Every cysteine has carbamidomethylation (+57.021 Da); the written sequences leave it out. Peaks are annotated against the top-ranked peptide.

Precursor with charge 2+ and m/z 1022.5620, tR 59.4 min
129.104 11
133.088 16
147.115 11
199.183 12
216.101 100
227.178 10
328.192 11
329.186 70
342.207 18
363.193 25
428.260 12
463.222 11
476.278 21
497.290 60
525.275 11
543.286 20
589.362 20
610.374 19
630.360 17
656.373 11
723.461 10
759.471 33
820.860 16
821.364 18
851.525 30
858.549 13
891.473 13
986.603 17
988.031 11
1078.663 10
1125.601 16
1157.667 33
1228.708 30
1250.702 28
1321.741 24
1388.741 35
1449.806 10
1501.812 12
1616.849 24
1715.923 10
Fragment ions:
y1: 147.115
y3: 363.193
y4: 476.278
y5: 589.362
y7: 759.471
y8: 858.549
y10: 986.603
y12: 1157.667
y13: 1228.708
y14: 1388.741
y15: 1501.812
y16: 1616.849
y17: 1715.923
b2: 216.101
b3: 329.186
b4: 428.260
b5: 543.286
b6: 656.373
y1-H2O: 129.104
b5-H2O: 525.275
internal LL-CO: 199.183
internal LL: 227.178
internal IVD: 328.192
Putative peptide: SQIVDLCAGNGAVGLLLSEK (0.90)
Formula: C87H150N24O30S
Mass error: +20.7 ppm
Explained intensity: 63%
Bond coverage: 14 of 19
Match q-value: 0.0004
Measured neutral mass: 2043.109 Da
Order not shown by the fragments: S1-Q2, G9-N10, G11-A12, G14-L15, S18-E19

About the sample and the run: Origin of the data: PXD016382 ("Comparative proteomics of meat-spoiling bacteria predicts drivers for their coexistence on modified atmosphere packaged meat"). The sample: material: bacterial cells; medium: meat simulation medium; time: exponential growth phase. The enzyme used for digestion was trypsin. Fragmentation by HCD; spectra measured on Q Exactive HF-X.